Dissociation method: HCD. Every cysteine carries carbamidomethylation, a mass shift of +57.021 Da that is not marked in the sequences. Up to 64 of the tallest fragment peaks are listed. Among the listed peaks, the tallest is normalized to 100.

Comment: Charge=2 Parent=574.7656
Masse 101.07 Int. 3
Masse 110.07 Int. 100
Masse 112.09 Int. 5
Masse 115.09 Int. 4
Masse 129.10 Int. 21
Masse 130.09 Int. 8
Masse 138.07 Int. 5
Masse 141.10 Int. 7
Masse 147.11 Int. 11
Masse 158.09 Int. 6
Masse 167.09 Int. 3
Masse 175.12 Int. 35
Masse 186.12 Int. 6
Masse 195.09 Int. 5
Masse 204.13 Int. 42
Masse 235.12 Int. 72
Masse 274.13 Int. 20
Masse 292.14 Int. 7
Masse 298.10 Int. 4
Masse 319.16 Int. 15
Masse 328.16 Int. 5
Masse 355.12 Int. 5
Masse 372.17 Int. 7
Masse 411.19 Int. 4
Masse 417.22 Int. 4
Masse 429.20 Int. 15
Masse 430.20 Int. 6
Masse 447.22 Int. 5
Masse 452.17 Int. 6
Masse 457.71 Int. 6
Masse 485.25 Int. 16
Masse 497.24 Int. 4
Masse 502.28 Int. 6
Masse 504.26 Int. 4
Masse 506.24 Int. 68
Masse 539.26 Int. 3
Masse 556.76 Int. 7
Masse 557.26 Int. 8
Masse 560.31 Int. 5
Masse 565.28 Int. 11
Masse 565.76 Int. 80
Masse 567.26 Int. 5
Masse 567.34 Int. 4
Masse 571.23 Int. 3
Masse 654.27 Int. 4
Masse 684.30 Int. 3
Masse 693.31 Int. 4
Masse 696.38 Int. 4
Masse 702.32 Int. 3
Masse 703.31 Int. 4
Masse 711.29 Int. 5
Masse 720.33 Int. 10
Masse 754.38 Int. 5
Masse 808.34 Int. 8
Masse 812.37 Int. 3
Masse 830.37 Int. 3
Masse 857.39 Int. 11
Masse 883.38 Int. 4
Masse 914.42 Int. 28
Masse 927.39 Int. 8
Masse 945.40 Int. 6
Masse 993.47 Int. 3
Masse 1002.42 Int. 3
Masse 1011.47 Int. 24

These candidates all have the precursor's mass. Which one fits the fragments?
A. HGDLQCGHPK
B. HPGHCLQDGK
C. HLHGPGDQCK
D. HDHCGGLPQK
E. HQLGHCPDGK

HPGHCLQDGK, choice B. Matching the b and y ions to the spectrum gives 6 for A, 18 for B, 4 for C, 4 for D and 8 for E.

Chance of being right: 99%
Peak labels:
147.11,y1
204.13,y2
319.16,y3
447.22,y4
560.31,y5
720.33,y6
857.39,y7
914.42,y8
457.71,y8(2+)
1011.47,y9
506.24,y9(2+)
235.12,b2
292.14,b3
429.20,b4
702.32,b6
830.37,b7
945.40,b8
1002.42,b9
129.10,y1-18
130.09,y1-17
186.12,y2-18
430.20,y4-17
703.31,y6-17
497.24,y9-18(2+)
274.13,b3-18
411.19,b4-18
571.23,b5-18
684.30,b6-18
812.37,b7-18
927.39,b8-18
565.76,parent-18(2+)
167.09,int. GH-28
195.09,int. GH
298.10,int. HC
355.12,int. GHC
452.17,int. PGHC
693.31,int. PGHCLQ
101.07,Q immonium
110.07,H immonium